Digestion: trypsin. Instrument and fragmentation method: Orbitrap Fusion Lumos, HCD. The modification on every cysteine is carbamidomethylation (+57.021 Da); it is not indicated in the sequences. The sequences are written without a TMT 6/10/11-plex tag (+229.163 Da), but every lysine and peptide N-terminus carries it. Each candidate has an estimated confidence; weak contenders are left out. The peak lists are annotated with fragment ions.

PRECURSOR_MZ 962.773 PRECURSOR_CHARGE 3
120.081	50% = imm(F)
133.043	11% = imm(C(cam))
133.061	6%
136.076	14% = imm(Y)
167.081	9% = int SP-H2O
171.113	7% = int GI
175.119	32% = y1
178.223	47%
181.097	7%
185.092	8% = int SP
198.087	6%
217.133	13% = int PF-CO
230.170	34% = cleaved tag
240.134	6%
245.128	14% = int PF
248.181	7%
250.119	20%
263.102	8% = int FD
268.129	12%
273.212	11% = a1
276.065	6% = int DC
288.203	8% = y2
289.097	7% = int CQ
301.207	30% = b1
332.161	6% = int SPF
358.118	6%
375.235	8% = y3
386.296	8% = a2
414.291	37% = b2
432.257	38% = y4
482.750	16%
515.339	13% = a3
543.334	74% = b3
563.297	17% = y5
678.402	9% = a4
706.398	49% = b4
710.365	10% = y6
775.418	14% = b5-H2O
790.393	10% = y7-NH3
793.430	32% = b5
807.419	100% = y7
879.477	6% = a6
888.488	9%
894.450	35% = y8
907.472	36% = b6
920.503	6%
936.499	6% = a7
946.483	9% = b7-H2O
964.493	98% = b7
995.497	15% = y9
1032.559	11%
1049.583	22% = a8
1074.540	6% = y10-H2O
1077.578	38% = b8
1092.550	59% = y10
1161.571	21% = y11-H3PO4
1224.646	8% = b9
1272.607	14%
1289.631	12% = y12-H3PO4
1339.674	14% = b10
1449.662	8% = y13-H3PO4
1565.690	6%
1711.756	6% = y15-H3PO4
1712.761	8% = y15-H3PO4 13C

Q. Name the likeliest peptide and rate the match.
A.
#1 ALEYSNGIFDCQS[Phospho]PTSPFMGSLR: high

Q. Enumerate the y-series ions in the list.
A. y1, y2, y3, y4, y5, y6, y7, y8, y9 and y10.